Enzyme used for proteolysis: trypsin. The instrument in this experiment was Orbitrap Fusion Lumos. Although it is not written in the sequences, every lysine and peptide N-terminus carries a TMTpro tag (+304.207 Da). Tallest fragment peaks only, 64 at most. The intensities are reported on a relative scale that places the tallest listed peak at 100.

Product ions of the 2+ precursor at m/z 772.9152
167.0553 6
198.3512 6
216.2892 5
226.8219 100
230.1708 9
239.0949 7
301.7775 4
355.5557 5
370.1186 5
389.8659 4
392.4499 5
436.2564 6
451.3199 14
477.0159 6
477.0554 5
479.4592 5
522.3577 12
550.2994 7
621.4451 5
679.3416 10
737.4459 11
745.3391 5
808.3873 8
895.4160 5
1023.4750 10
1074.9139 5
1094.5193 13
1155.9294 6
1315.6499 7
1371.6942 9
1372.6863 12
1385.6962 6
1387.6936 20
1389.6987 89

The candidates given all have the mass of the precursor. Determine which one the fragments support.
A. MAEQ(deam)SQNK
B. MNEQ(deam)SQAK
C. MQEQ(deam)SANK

The answer is MNEQ(deam)SQAK, option B. A count of matched b and y ions gives 3 for A, 10 for B and 3 for C.

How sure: 0.99
What each peak is:
436.2564,b1+
451.3199,y1+
522.3577,y2+
550.2994,b2+
679.3416,b3+
737.4459,y4+
808.3873,b4+
895.4160,b5+
1023.4750,b6+
1094.5193,b7+